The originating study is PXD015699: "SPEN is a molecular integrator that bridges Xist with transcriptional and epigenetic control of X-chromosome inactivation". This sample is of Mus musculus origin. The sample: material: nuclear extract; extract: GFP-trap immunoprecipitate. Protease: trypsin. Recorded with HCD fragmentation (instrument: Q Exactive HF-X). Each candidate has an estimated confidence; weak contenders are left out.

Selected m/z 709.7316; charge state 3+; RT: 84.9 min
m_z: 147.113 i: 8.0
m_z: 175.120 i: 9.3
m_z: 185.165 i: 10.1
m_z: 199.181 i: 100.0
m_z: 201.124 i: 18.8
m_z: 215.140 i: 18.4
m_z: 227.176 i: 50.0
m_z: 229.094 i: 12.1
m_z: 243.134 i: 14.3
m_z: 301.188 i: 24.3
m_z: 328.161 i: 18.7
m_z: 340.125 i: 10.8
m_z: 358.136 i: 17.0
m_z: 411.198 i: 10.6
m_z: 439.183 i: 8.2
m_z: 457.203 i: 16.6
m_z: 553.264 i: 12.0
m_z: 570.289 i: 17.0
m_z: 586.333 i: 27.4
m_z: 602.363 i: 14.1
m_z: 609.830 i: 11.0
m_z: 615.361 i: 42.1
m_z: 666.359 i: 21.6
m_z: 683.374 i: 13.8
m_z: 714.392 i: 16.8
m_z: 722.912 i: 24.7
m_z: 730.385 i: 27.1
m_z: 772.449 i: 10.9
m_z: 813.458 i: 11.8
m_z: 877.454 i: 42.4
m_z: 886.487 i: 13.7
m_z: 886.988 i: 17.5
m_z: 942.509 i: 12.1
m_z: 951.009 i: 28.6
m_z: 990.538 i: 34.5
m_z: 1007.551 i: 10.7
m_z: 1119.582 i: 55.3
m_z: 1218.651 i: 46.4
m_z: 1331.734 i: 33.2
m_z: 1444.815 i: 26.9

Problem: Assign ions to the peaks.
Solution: y1 = 147.113; a2 = 199.181; LE-CO internal = 215.140; b2 = 227.176; NN internal = 229.094; LE internal = 243.134; y3 = 301.188; NNV internal = 328.161; ENN-H2O internal = 340.125; ENN internal = 358.136; ENNV internal = 457.203; y11²⁺ = 609.830; y6 = 615.361; b6 = 683.374; y13²⁺ = 722.912; y7 = 730.385; y14²⁺ = 772.449; y8 = 877.454; y16²⁺ = 886.487; y16²⁺ 13C = 886.988; y17²⁺ = 951.009; y9 = 990.538; y18²⁺ = 1007.551; y10 = 1119.582; y11 = 1218.651; y12 = 1331.734; y13 = 1444.815

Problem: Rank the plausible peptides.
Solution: ILENNVLLVELFDSRAPGK (99%)

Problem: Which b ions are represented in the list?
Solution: b2 and b6.

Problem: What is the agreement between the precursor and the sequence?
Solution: Theoretical m/z = 709.7318, thus error = -0.3 ppm.